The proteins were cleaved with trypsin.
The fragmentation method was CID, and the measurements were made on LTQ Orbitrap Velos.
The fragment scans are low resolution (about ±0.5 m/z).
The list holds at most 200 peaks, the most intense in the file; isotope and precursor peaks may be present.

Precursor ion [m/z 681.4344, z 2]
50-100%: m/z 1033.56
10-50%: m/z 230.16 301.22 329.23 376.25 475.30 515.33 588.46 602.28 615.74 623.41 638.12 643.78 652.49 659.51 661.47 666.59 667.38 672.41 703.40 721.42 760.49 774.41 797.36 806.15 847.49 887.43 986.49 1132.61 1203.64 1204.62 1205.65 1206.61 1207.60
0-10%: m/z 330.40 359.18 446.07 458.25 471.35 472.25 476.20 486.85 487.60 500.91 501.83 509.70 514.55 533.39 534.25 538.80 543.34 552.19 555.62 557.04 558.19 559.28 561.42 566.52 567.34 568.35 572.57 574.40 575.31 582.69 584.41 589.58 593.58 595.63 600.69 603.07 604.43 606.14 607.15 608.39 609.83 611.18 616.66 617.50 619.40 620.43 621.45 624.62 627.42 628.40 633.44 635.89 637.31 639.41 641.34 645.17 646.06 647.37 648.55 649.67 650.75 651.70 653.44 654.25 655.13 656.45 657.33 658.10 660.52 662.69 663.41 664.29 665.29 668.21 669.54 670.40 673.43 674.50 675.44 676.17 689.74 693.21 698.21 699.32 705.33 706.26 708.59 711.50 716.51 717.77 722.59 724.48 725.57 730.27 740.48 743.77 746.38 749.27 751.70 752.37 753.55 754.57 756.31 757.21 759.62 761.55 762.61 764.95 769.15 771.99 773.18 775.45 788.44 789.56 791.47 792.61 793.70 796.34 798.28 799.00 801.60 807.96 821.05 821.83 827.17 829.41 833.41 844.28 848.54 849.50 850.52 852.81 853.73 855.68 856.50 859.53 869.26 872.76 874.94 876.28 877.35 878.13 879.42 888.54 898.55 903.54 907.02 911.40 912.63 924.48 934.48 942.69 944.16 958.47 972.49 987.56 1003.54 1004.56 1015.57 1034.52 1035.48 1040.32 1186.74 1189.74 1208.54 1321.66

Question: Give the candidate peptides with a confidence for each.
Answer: [TMT6plex]-VWSTALVK[TMT6plex]
Estimated confidence: near certain
Other candidates: none in contention

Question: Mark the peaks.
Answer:
301.22,a1
329.23,b1
376.25,y1
475.30,y2
476.20,y2 isotope
515.33,b2
584.41,b3-18
588.46,y3
589.58,y3 isotope
602.28,b3
659.51,y4
660.52,y4 isotope
672.41,p-18^2+
703.40,b4
760.49,y5
761.55,y5 isotope
774.41,b5
775.45,b5 isotope
847.49,y6
848.54,y6 isotope
887.43,b6
888.54,b6 isotope
986.49,b7
987.56,b7 isotope
1015.57,y7-18
1033.56,y7
1034.52,y7 isotope

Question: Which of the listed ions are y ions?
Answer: y1, y2, y3, y4, y5, y6 and y7.